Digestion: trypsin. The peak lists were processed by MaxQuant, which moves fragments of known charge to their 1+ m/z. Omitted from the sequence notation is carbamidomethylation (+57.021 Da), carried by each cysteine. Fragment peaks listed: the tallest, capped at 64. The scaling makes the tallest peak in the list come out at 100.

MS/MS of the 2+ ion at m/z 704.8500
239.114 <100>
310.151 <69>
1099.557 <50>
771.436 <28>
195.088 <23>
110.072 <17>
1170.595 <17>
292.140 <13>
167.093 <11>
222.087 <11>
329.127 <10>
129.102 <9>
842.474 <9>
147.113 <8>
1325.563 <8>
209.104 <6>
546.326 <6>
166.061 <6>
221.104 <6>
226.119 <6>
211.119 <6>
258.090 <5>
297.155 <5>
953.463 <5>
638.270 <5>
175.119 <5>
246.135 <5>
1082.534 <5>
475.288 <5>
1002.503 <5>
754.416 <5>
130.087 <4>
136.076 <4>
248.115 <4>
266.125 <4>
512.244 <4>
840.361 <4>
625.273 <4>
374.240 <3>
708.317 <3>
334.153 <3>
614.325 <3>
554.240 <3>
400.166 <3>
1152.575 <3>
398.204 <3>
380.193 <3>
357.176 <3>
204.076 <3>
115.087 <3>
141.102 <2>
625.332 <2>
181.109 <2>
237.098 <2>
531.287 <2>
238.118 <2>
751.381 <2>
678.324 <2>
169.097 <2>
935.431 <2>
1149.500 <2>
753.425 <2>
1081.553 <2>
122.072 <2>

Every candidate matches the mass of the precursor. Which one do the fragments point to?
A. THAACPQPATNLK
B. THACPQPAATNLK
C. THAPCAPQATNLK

THAPCAPQATNLK, listed as C. The number of matched b and y ions is 11 for A, 10 for B and 13 for C.

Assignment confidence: 90%
Labelled peaks: y1 = 147.113, y3 = 374.240, y4 = 475.288, y5 = 546.326, y7 = 771.436, y8 = 842.474, y9 = 1002.503, y10 = 1099.557, y11 = 1170.595, b2 = 239.114, b3 = 310.151, b6 = 638.270, b11 = 1149.500, y1-18 = 129.102, y1-17 = 130.087, y7-18 = 753.425, y7-17 = 754.416, y10-18 = 1081.553, y10-17 = 1082.534, y11-18 = 1152.575, b2-18 = 221.104, b3-18 = 292.140, a2 = 211.119, int(AP-28) = 141.102, int(AP) = 169.097, int(HA-28) = 181.109, int(HA) = 209.104, int(PQ) = 226.119, int(PC) = 258.090, int(APQ) = 297.155, int(APC) = 329.127, int(PQAT) = 398.204, int(APCA) = 400.166, int(PQATN) = 512.244, int(PCAPQ) = 554.240, int(PCAPQA) = 625.273, int(PQATNL) = 625.332, imm H = 110.072